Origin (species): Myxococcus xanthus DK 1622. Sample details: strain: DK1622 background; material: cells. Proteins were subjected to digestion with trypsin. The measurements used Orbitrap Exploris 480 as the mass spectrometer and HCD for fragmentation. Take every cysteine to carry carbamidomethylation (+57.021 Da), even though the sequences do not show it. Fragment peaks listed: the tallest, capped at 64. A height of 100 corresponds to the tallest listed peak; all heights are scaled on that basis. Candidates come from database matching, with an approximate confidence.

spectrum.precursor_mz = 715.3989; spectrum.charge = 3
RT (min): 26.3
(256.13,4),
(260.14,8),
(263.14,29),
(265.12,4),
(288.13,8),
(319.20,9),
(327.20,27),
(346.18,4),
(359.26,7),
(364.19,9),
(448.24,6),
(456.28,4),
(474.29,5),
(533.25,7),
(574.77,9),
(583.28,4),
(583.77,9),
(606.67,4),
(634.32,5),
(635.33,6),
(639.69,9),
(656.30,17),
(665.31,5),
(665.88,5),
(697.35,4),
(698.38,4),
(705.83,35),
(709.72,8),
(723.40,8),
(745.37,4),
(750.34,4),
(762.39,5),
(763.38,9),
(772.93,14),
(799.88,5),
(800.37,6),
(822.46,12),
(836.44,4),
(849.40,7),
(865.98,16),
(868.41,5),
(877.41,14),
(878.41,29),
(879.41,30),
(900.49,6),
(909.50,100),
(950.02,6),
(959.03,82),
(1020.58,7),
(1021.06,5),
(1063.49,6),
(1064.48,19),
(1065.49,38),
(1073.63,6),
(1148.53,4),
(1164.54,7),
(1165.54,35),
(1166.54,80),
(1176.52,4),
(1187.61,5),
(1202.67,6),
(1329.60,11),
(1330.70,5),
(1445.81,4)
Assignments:
359.26: y3
474.29: y4
1073.63: y9
1202.67: y10
665.88: y11 2+
1445.81: y12
723.40: y12 2+
772.93: y13 2+
822.46: y14 2+
865.98: y15 2+
909.50: y16 2+
606.67: y16 3+
959.03: y17 2+
639.69: y17 3+
327.20: b3
950.02: b17 2+
456.28: y4-H2O
900.49: y16-H2O 2+
709.72: p-NH3 3+
Interpretation: NLVSSVVDKETQEKIDLVK
Probability correct: 0.99
Molecular formula: C93H162N24O33
Precursor error: +0.6 ppm
Share of listed intensity explained: 38%
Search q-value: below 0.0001
Protein: PrkA protein (prkA, Q1D060)
Location: 637-655
Organism: Myxococcus xanthus
Measured neutral mass: 2143.175 Da
Order not fixed by the main ion series: N1-L2, T11-I15, V18-K19
Probably co-isolated: VYTWDQWEATK/2 at m/z 713.84, with b2 263.14, y3 319.20, b3 364.19, y4 448.24, y5 634.32, y7 877.41, y8 1063.49, y9 1164.54